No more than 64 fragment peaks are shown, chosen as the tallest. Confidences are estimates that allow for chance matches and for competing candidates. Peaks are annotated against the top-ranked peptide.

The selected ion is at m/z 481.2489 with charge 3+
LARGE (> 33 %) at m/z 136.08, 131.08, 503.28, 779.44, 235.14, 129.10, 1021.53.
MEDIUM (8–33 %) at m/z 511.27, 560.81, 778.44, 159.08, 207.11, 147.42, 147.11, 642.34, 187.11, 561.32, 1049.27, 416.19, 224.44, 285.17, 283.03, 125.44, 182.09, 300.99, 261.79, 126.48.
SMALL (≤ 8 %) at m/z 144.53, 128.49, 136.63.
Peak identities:
147.11 → y1 +K
503.28 → y5
778.44 → y7 +FK
1021.53 → y9 +NE
511.27 → y9^2
560.81 → y10^2 +V
642.34 → y11^2 +Y
159.08 → b2 +SA
129.10 → y1-H2O
131.08 → a2
136.08 → imm Y
Possible sequences:
1. SAYVNEFKPSATK: 99%
Mods: none; Elemental formula: C65H100N16O21; Bonds covered: 6 of 12; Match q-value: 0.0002; From protein: Regulator of telomere elongation helicase 1 homolog (LOC113504442, A0A7E5WQU4); Protein positions: 818-830; Neutral mass: 1440.725 Da; Order not shown by the fragments: S1-A2, N5-E6, F7-K8, P9-T12

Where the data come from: The study's record names Spodoptera frugiperda and Trichoplusia ni. Sample details: strain: High Five; material: cells; extract: tryptic peptides, high pH reversed-phase prefractionated; method: MaxQuant Andromeda peak list, HCD FTMS. Cleavage enzyme: trypsin. The software merged each recognised isotope cluster into one peak at charge 1.